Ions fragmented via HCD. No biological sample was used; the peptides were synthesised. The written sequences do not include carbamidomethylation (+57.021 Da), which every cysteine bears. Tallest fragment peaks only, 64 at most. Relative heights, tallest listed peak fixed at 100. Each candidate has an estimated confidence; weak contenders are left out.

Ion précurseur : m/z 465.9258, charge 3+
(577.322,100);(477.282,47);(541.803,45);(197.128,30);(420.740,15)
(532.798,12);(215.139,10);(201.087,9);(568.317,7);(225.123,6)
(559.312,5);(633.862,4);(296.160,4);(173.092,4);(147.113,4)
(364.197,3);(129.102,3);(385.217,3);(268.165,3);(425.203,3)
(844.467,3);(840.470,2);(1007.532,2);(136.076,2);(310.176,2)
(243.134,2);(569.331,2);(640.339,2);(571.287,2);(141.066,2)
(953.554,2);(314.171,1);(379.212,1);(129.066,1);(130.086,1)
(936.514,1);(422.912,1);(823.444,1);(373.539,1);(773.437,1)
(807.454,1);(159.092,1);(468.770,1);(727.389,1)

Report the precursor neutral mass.
It comes to 1394.756 Da, via (m/z − 1.00728) × 3.

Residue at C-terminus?
Lysine [K].

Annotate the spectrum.
ion	m/z
y1	147.113
y2	310.176
y4	571.287
y5	727.389
y5²⁺	364.197
y6	840.470
y6²⁺	420.740
y7	953.554
y7²⁺	477.282
y8²⁺	541.803
y9²⁺	577.322
y9³⁺	385.217
y10²⁺	633.862
y10³⁺	422.912
b2	243.134
b3	314.171
y1-H2O	129.102
y1-NH3	130.086
y6-NH3	823.444
y7-NH3²⁺	468.770
y8-H2O²⁺	532.798
y9-H2O²⁺	568.317
b2-H2O	225.123
b3-H2O	296.160
b4-H2O	425.203
a2	215.139
AE-CO internal	173.092
AE internal	201.087
immonium Y	136.076

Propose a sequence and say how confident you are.
#1 ELAEILRFNYK - 99%